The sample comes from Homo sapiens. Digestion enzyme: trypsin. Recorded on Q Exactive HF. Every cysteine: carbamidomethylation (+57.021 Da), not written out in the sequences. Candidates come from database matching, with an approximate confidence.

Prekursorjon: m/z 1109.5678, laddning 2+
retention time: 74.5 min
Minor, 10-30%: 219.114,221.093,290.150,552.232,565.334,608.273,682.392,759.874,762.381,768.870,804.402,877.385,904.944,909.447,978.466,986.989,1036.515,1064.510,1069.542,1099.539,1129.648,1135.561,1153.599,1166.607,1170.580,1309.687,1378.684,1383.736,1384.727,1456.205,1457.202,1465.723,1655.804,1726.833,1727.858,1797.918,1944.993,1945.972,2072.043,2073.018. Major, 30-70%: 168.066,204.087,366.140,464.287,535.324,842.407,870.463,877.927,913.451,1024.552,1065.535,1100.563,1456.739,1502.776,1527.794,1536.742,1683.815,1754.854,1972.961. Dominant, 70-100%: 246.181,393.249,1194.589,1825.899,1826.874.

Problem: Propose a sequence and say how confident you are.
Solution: GYTQQLAFRQ[Deamidated]PSSAFAAFVK
Assignment confidence: near certain

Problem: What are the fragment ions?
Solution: 246.181 (y2); 393.249 (y3); 464.287 (y4); 535.324 (y5); 682.392 (y6); 1024.552 (y10); 1153.599 (y11); 1309.687 (y12); 1456.739 (y13); 1527.794 (y14); 221.093 (b2); 762.381 (b7); 909.447 (b8); 1065.535 (b9); 1194.589 (b10); 1378.684 (b12); 1465.723 (b13); 1536.742 (b14); 768.870 (b14^2); 1683.815 (b15); 842.407 (b15^2); 1754.854 (b16); 877.927 (b16^2); 1825.899 (b17); 913.451 (b17^2); 1972.961 (b18); 986.989 (b18^2); 2072.043 (b19); 1036.515 (b19^2); 1135.561 (y11-18); 759.874 (b14-18^2); 904.944 (b17-17^2); 978.466 (b18-17^2); 1100.563 (p-18^2); 219.114 (internal AF); 290.150 (internal AFA)

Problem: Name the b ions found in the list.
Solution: b2, b7, b8, b9, b10, b12, b13, b14, b15, b16, b17, b18 and b19.

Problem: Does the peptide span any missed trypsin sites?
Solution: 1 (after R9).

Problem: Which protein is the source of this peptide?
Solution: Complement C3 (C3, P01024), residues 1052 to 1071.